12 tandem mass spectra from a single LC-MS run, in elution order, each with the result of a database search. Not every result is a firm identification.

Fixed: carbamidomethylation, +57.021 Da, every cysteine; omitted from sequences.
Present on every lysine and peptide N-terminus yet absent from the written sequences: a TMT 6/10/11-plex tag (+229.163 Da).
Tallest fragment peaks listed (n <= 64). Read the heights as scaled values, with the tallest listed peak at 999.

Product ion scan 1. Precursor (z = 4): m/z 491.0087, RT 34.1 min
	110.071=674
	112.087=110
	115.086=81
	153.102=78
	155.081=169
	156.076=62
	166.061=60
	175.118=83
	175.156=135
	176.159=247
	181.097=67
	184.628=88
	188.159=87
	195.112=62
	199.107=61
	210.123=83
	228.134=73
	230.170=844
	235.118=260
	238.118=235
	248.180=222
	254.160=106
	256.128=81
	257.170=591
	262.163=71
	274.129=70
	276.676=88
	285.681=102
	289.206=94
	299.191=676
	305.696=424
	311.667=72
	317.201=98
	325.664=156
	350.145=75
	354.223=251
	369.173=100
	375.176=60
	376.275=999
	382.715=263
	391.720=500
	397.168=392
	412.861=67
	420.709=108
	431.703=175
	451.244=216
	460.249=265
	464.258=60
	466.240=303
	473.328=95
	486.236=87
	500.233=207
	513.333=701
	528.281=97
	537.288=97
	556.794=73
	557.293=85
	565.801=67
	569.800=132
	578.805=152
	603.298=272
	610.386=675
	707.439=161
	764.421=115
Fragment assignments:
y1 +K	376.275
y2 +H	513.333
y2++	257.170
y3 +P	610.386
y3++	305.696
y4 +P	707.439
y4++	354.223
b1 +S[Phospho]	397.168
b3++ +PR	325.664
b5++ +PD	431.703
b6++ +H	500.233
b3-H3PO4++	276.676
b5-H3PO4	764.421
b5-H3PO4++	382.715
b6-H3PO4++	451.244
b8-H3PO4++	528.281
b9-H3PO4++	578.805
a1	369.173
internal PG	155.081
internal TP-H2O	181.097
internal PP	195.112
internal TP	199.107
internal HP	235.118
internal PGT-H2O	238.118
internal PR	254.160
internal PGT	256.128
internal PDH	350.145
internal PRPD	466.240
internal PRPDH	603.298
imm H	110.071
imm R-NH3	112.087
cleaved tag	230.170
Sequences that fit:
* S[Phospho]PRPDHPGTPPHK, secure
Explained intensity: 68% | Bond coverage: 8 of 12 | Species: Homo sapiens

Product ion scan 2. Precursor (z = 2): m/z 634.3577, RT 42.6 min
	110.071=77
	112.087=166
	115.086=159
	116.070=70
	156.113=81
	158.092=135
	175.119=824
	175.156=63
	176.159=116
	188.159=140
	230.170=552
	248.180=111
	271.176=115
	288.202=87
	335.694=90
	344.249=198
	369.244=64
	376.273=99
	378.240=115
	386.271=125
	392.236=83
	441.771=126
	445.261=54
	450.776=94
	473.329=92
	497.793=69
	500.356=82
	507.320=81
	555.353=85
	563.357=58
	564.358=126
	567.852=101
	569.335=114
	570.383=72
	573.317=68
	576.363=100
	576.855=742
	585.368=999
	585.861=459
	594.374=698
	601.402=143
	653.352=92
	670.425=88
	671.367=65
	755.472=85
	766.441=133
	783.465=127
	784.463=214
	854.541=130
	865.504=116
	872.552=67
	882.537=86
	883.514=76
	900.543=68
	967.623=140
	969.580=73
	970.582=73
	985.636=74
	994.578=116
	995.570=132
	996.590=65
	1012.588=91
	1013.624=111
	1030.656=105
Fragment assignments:
y1 +R	175.119
y2 +L	288.202
y4 +IV	500.356
y5 +T	601.402
b1 +R	386.271
y1-NH3	158.092
y2-NH3	271.176
y6-H3PO4	670.425
y7-H3PO4	784.463
b3-H3PO4	569.335
b4-H3PO4++	335.694
b5-H3PO4	783.465
b5-H3PO4++	392.236
b6-H3PO4	882.537
b6-H3PO4++	441.771
prec-H3PO4++	585.368
imm R-NH3	112.087
cleaved tag	230.170
Sequences that fit:
* RNS[Phospho]TIVLR, secure
Explained intensity: 41% | Bond coverage: 5 of 7 | Species: Homo sapiens

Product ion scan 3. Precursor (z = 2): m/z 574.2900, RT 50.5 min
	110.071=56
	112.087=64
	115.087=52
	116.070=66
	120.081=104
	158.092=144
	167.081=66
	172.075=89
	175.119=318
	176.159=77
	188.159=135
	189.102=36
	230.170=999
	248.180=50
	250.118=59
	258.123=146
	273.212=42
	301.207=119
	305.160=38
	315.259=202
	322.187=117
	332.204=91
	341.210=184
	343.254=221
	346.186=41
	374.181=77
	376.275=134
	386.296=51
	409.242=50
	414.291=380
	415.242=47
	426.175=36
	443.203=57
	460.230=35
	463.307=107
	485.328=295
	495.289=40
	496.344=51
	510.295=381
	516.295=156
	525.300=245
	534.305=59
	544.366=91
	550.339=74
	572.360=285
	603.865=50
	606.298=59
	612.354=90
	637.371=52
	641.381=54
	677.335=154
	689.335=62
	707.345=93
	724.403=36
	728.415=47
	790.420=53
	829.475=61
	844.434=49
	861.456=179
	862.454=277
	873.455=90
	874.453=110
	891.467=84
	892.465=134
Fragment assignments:
y1 +R	175.119
y2 +F	322.187
b1 +I	343.254
b2 +A	414.291
b3 +A	485.328
b4 +S	572.360
y1-NH3	158.092
y2-NH3	305.160
y7-H3PO4	707.345
b5-H3PO4	641.381
b6-H3PO4	728.415
a1	315.259
a2	386.296
a4	544.366
prec-H3PO4++	525.300
imm R-NH3	112.087
imm F	120.081
cleaved tag	230.170
Sequences that fit:
* IAASS[Phospho]SFR, uncertain
* IAASSS[Phospho]FR, uncertain
The site of the modification is ambiguous.
Species: Homo sapiens

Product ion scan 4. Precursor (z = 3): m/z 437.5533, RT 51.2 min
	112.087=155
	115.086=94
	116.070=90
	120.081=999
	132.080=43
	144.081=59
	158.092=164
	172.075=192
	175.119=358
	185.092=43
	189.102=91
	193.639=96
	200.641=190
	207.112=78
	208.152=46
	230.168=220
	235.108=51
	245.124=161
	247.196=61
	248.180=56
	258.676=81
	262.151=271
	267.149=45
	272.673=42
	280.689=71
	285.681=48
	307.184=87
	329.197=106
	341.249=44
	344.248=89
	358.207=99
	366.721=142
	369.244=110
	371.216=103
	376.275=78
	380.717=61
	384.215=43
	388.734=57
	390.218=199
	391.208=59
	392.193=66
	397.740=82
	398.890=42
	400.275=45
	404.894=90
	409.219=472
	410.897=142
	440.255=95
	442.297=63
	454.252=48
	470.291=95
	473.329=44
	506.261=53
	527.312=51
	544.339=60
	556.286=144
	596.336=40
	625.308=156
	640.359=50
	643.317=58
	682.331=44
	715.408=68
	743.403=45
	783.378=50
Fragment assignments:
y1 +R	175.119
y2 +S	262.151
y3 +F	409.219
y4 +F	556.286
y5 +S	643.317
b1++ +R	193.639
y1-NH3	158.092
y2-NH3	245.124
y3-H2O	391.208
y3-NH3	392.193
y5-H2O	625.308
b2-NH3	470.291
b3-H3PO4++	285.681
b4-H3PO4++	329.197
prec-H3PO4+++	404.894
internal SF-CO	207.112
internal SF	235.108
imm R-NH3	112.087
imm F	120.081
cleaved tag	230.168
Sequences that fit:
* RTT[Phospho]SFFSR, uncertain
* RTTS[Phospho]FFSR, outside chance
* RT[Phospho]TSFFSR, outside chance
The site of the modification is ambiguous.
Species: Homo sapiens

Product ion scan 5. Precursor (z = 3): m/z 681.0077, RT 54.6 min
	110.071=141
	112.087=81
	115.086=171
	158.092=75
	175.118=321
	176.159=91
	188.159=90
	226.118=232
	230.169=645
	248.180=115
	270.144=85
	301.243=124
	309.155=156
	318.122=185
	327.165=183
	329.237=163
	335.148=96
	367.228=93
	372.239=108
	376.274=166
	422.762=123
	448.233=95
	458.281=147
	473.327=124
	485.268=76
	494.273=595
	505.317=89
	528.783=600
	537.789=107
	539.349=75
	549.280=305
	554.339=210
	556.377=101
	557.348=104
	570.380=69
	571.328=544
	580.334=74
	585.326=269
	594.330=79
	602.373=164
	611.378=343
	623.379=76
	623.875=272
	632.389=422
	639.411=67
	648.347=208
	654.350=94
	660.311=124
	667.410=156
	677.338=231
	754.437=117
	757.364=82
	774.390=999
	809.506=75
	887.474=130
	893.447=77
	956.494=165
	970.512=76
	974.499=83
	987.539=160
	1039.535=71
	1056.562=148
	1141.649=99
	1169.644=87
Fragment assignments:
y1 +R	175.118
y2 +C	335.148
y3 +I	448.233
y4 +T	549.280
y5 +Q	677.338
y6 +P	774.390
y7 +L	887.474
b3 +LRG	556.377
b7	987.539
b7++	494.273
y1-NH3	158.092
y2-NH3	318.122
y5-NH3	660.311
y6-NH3	757.364
y8-H3PO4	956.494
b3-NH3	539.349
b4-NH3	667.410
b5-NH3	754.437
b7-NH3	970.512
b7-H2O++	485.268
b8-H3PO4	1056.562
b8-H3PO4++	528.783
b9-H3PO4	1169.644
b9-H3PO4++	585.326
prec-H3PO4+++	648.347
internal PQ	226.118
internal PQT-H2O	309.155
internal PQT	327.165
imm R-NH3	112.087
cleaved tag	230.169
Sequences that fit:
* LRGQSTDS[Phospho]LPQTICR, secure
Explained intensity: 58% | Bond coverage: 9 of 14 | Species: Homo sapiens

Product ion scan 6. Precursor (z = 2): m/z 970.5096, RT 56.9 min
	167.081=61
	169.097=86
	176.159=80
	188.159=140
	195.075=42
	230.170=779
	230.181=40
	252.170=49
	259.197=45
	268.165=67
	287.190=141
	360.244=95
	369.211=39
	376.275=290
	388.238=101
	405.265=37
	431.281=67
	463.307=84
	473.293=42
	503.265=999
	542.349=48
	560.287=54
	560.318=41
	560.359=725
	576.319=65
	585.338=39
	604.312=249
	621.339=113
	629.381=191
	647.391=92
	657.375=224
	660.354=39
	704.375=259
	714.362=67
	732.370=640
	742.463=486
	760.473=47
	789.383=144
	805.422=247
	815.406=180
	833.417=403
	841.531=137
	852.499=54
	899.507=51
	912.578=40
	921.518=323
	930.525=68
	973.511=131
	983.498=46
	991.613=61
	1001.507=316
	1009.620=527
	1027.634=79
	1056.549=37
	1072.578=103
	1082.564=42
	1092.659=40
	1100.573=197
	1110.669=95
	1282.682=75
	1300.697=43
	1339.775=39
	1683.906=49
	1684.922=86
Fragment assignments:
y1 +K	376.275
y2 +S	463.307
y3 +P	560.359
b1 +G	287.190
b2 +T	388.238
b3 +D	503.265
b4 +T	604.312
b5 +Q	732.370
b6 +T	833.417
b8 +PA	1001.507
b9 +V	1100.573
y3-H2O	542.349
y4-H3PO4	629.381
y5-H3PO4	742.463
y6-H3PO4	841.531
y8-H3PO4	1009.620
y9-H3PO4	1110.669
y11-H3PO4	1339.775
b5-H2O	714.362
b6-H2O	815.406
b8-H2O	983.498
b9-H2O	1082.564
b11-H3PO4	1282.682
a1	259.197
a2	360.244
a4	576.319
a5	704.375
a6	805.422
a8	973.511
a9	1072.578
prec-H3PO4++	921.518
internal PA	169.097
internal PAV	268.165
internal TPAV	369.211
cleaved tag	230.170
Sequences that fit:
* GTDTQTPAVLS[Phospho]PSK, secure
Explained intensity: 81% | Bond coverage: 11 of 13 | Species: Homo sapiens

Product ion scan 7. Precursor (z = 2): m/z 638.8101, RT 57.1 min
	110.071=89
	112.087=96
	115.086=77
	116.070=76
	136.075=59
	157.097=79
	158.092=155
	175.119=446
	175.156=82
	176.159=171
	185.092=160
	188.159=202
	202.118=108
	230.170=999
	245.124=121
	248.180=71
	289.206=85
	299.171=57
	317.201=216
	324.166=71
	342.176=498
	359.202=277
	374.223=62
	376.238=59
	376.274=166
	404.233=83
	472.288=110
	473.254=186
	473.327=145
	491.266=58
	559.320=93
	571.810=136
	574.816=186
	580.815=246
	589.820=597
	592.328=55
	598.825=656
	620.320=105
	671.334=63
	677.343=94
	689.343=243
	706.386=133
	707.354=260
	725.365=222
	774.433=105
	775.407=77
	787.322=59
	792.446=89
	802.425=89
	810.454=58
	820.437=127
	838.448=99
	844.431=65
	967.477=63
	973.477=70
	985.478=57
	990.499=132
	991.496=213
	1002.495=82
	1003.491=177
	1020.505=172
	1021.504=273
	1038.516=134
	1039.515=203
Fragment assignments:
y1 +R	175.119
y3 +PS	359.202
y4 +L	472.288
y5 +S	559.320
y6 +F	706.386
b1 +S	317.201
b2 +S	404.233
y1-NH3	158.092
y2-NH3	245.124
y3-NH3	342.176
y7-H3PO4	775.407
b3-H3PO4	473.254
b4-H3PO4	620.320
b5-H3PO4	707.354
b5-H2O	787.322
b6-H3PO4	820.437
a1	289.206
a2	376.238
prec-H3PO4++	589.820
imm R-NH3	112.087
cleaved tag	230.170
Sequences that fit:
* SSS[Phospho]FSLPSR, secure
Explained intensity: 46% | Bond coverage: 7 of 8 | Species: Homo sapiens

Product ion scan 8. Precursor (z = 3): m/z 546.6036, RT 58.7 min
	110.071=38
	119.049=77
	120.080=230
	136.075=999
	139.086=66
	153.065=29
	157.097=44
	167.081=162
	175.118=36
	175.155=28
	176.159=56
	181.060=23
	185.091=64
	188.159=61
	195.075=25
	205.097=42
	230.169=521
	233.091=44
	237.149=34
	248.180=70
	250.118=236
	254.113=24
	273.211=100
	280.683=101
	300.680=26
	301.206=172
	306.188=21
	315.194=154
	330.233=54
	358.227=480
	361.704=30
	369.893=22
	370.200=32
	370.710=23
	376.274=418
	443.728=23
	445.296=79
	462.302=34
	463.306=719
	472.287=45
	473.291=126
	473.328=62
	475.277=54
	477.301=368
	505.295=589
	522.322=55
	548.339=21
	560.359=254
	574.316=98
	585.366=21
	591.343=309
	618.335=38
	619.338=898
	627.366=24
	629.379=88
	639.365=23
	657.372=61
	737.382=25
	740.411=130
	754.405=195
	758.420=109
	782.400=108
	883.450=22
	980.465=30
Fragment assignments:
y1 +K	376.274
y2 +S	463.306
y3 +P	560.359
y3++	280.683
b1 +A	301.206
b2 +G	358.227
b3 +F	505.295
b4 +N	619.338
b5 +Y	782.400
y2-H2O	445.296
y4-H3PO4	629.379
y4-H3PO4++	315.194
y5-H3PO4	758.420
b7-H3PO4	980.465
a1	273.211
a2	330.233
a3	477.301
a4	591.343
a5	754.405
internal PS-CO	157.097
internal PS-H2O	167.081
internal PS	185.091
internal GF	205.097
imm F	120.080
imm Y	136.075
cleaved tag	230.169
Sequences that fit:
* AGFNYES[Phospho]PSK, secure
Explained intensity: 80% | Bond coverage: 8 of 9 | Species: Homo sapiens

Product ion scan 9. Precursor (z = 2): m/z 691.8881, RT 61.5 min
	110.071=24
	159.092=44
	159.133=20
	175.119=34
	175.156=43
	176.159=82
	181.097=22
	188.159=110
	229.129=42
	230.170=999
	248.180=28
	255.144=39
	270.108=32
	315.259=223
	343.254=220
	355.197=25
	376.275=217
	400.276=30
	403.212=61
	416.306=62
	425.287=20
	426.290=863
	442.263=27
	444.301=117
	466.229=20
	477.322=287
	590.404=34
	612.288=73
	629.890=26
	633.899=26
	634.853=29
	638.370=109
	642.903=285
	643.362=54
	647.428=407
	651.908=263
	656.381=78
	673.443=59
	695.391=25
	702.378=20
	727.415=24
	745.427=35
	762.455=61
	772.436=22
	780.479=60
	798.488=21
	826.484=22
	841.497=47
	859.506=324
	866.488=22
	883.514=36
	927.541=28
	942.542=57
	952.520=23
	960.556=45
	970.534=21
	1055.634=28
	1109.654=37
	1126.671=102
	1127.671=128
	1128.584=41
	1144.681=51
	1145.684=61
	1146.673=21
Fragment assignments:
y1 +K	376.275
y2 +T	477.322
y3 +I	590.404
y4 +G	647.428
y5 +D	762.455
y6 +P	859.506
b1 +I	343.254
y5-NH3	745.427
y6-H2O	841.497
y7-H3PO4	942.542
b2-H3PO4	426.290
b4-H3PO4	638.370
b5-H3PO4	695.391
a1	315.259
prec-H3PO4++	642.903
internal PDG	270.108
cleaved tag	230.170
Sequences that fit:
* IT[Phospho]PDGITK, secure
Explained intensity: 65% | Bond coverage: 7 of 7 | Species: Homo sapiens

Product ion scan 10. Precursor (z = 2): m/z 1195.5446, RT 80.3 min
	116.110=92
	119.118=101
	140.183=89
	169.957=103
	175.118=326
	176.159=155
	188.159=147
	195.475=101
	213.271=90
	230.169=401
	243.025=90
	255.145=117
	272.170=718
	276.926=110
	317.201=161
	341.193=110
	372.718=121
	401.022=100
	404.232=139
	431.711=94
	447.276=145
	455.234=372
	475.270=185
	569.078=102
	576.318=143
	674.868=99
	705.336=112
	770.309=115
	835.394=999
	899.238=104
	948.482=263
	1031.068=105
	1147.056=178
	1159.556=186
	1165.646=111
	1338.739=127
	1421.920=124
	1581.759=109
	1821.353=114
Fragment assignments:
y1 +R	175.118
y2 +P	272.170
b1 +S	317.201
b2 +S	404.232
b3 +A	475.270
b4 +T	576.318
b7 +SGD	835.394
b8 +I	948.482
y2-NH3	255.145
y3-H3PO4	341.193
y4-H3PO4	455.234
a3	447.276
cleaved tag	230.169
Sequences that fit:
* SSATSGDIWPGLSAYDNS[Phospho]PR, secure
Explained intensity: 58% | Bond coverage: 8 of 19 | Species: Homo sapiens

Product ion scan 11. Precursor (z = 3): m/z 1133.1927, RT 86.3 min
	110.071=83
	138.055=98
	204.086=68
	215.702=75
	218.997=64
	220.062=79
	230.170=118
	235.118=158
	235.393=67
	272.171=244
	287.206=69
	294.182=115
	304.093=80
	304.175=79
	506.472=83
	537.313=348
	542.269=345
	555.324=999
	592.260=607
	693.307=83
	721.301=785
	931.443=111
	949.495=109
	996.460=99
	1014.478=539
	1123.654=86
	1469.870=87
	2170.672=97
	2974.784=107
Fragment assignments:
y2 +PR	272.171
y5 +PVS	555.324
b3 +SCD	592.260
b4 +E	721.301
b6 +PL	931.443
y5-H2O	537.313
b7-H3PO4	1014.478
a4	693.307
internal PH	235.118
imm H	110.071
cleaved tag	230.170
Sequences that fit:
* SCDEPLT[Phospho]PPPHS[Phospho]PTSMLQLIHDPVSPR, outside chance
* SCDEPLT[Phospho]PPPHSPTS[Phospho]MLQLIHDPVSPR, outside chance
* SCDEPLT[Phospho]PPPHSPT[Phospho]SMLQLIHDPVSPR, outside chance
* SCDEPLT[Phospho]PPPHSPTSMLQLIHDPVS[Phospho]PR, outside chance
The site of the modification is ambiguous.

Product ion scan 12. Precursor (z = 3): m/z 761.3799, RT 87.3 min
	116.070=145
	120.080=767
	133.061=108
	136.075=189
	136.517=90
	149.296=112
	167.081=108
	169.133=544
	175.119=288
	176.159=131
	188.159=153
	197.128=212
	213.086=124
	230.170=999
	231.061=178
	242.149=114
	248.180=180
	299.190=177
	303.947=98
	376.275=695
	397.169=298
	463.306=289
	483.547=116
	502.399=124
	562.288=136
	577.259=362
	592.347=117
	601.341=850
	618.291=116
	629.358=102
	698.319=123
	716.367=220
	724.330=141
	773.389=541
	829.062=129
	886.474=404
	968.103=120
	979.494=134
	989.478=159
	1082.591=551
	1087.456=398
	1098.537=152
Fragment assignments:
y1 +R	175.119
y5	601.341
y6 +D	716.367
y7 +G	773.389
y8 +L	886.474
y10 +PV	1082.591
b1 +S[Phospho]	397.169
b7	1087.456
b3-H2O	577.259
b4-H2O	724.330
b7-H3PO4	989.478
internal PV-CO	169.133
internal PV	197.128
internal QL	242.149
imm F	120.080
cleaved tag	230.170
Sequences that fit:
* S[Phospho]PTFSEELPVLGDGQQLR, probable
Explained intensity: 62% | Bond coverage: 8 of 17 | Species: Homo sapiens

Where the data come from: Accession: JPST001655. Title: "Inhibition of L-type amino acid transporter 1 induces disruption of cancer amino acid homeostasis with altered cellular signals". The sample is from Homo sapiens. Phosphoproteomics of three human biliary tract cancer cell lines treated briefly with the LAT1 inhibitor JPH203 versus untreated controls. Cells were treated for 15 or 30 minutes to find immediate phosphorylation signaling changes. The sample: material: biliary tract cancer cells; strain: KKU-213; time: 30 min; extract: Fe(III)-IMAC phosphopeptide enrichment. Cleavage enzyme: trypsin. The measurements were made on Q Exactive.